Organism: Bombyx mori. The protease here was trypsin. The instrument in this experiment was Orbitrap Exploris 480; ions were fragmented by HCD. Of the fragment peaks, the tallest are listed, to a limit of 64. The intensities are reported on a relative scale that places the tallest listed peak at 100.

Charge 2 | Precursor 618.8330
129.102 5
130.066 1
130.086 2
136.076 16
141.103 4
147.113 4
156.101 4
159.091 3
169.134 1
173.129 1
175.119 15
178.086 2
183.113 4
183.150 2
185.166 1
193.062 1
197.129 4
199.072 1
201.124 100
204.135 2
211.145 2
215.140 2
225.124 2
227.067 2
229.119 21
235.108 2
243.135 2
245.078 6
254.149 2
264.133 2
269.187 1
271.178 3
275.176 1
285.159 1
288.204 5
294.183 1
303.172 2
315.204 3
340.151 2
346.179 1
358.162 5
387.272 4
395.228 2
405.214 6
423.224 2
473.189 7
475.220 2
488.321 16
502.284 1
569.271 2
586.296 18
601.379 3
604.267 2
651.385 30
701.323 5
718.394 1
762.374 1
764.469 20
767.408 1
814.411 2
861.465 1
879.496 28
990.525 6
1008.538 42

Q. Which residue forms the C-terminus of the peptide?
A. R, that is, arginine.

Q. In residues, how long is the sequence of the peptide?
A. 10 amino acid residues.

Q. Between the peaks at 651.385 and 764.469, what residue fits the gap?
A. Here the gap is 113.084, a match for leucine or isoleucine (L/I) with its residue mass of 113.084.

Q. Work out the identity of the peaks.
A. 175.119 = y1+, 288.204 = y2+, 387.272 = y3+, 488.321 = y4+, 651.385 = y5+, 764.469 = y6+, 879.496 = y7+, 1008.538 = y8+, 229.119 = b2+, 358.162 = b3+, 473.189 = b4+, 271.178 = y2-NH3+, 990.525 = y8-H2O+, 340.151 = b3-H2O+, 201.124 = a2+, 215.140 = internal IE-CO, 225.124 = internal IE-H2O, 227.067 = internal ED-H2O, 243.135 = internal IE, 245.078 = internal ED, 136.076 = immonium Y

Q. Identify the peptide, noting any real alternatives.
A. DIEDLYTVIR (90%)